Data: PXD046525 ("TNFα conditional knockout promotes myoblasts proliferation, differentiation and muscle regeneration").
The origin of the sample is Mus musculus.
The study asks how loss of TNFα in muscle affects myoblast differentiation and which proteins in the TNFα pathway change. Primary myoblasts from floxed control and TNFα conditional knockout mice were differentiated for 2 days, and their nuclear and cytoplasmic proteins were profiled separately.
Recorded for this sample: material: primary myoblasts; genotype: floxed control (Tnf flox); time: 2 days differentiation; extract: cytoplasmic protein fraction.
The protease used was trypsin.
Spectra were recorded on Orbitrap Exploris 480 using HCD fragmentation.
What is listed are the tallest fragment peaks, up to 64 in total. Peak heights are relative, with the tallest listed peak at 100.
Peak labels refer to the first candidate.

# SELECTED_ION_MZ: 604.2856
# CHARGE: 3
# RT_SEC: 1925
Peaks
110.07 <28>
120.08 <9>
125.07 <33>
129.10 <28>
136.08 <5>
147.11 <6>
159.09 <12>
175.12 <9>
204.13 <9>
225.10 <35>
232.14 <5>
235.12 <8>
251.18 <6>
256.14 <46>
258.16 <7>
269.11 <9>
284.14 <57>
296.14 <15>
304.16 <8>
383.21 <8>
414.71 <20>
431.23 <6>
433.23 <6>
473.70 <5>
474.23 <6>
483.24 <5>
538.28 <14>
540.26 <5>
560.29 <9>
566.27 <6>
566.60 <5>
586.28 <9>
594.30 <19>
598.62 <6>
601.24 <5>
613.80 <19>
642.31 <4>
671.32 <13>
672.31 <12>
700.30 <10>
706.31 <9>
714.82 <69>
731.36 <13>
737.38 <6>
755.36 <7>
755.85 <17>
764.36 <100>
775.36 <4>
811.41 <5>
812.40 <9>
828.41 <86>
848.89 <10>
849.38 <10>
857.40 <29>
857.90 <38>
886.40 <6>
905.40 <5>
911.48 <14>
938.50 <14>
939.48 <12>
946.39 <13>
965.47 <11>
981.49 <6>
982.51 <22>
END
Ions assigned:
175.12: y1
232.14: y2
431.23: y4
594.30: y5
731.36: y6
828.41: y7
414.71: y7++
965.47: y8
483.24: y8++
540.26: y9++
613.80: y10++
714.82: y12++
764.36: y13++
857.40: y14++
284.14: b2
383.21: b3
706.31: y12-NH3++
755.36: y13-H2O++
755.85: y13-NH3++
848.89: y14-NH3++
256.14: a2
235.12: internal HP
110.07: imm(H)
120.08: imm(F)
136.08: imm(Y)
159.09: imm(W)
857.90: y14++ M+1
Best match: PWVSDFNHPHYQAGR (firm)
Modified residues: none
Share of listed intensity explained: 62%
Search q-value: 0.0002
Protein's organism: Mus musculus
Order taken from the database: S4-D5, Q12-A13